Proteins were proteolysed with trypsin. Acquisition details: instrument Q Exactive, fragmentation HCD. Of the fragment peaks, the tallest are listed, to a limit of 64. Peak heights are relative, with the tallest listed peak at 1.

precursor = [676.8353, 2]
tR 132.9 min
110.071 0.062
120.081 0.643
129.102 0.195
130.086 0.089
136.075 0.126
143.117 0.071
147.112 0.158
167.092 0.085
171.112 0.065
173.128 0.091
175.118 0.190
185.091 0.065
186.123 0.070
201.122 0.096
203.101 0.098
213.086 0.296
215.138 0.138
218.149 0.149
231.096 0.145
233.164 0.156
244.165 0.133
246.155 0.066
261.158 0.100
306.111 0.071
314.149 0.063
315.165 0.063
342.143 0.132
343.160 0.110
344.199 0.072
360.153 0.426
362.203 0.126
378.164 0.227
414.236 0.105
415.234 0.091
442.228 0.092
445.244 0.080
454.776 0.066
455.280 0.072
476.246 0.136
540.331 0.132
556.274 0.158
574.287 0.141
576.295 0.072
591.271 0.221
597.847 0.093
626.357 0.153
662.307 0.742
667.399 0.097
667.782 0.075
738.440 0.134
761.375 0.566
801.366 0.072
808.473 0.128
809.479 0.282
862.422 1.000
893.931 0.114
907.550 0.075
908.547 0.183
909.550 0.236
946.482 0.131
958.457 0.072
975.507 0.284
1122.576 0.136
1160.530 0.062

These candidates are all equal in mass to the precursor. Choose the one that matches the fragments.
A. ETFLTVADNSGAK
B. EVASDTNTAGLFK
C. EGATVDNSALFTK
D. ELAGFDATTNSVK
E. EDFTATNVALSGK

Answer A: ETFLTVADNSGAK. How many b and y ions does each candidate match? 12 for A, 1 for B, 2 for C, 1 for D and 1 for E.

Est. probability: 99%
Interpreted peaks:
* 147.11 = y1
* 218.15 = y2
* 362.20 = y4
* 476.25 = y5
* 591.27 = y6
* 662.31 = y7
* 761.38 = y8
* 862.42 = y9
* 975.51 = y10
* 1122.58 = y11
* 231.10 = b2
* 378.16 = b3
* 129.10 = y1-H2O
* 130.09 = y1-NH3
* 201.12 = y2-NH3
* 213.09 = b2-H2O
* 360.15 = b3-H2O
* 574.29 = b5-H2O
* 203.10 = a2
* 143.12 = internal VA-CO
* 171.11 = internal VA
* 215.14 = internal LT
* 233.16 = internal FL-CO
* 261.16 = internal FL
* 120.08 = imm(F)